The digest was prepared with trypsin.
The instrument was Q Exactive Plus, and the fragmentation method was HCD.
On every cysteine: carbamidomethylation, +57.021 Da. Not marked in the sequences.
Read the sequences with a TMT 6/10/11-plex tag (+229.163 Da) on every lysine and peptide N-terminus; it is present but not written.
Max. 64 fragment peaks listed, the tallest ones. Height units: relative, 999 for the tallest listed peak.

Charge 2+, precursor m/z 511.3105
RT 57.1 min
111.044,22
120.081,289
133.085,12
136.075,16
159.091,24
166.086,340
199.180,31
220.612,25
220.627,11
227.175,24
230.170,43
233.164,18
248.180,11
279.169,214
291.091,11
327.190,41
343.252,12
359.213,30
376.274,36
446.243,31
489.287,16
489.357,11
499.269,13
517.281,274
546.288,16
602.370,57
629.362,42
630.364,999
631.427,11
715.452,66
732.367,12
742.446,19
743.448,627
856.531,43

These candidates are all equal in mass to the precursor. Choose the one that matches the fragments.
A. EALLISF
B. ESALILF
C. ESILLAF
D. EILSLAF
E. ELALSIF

Select B (ESALILF). Counting the matched b and y ions gives 3 for A, 8 for B, 4 for C, 3 for D and 5 for E.

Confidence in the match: confident
Peak assignments:
630.364,b4
743.448,b5
166.086,y1
120.081,imm. F
517.281,b3
279.169,y2
715.452,a5
602.370,a4
230.170,whole tag
856.531,b6
199.180,int LI-CO
446.243,b2
359.213,b1
227.175,int LI
489.287,a3
499.269,b3-H2O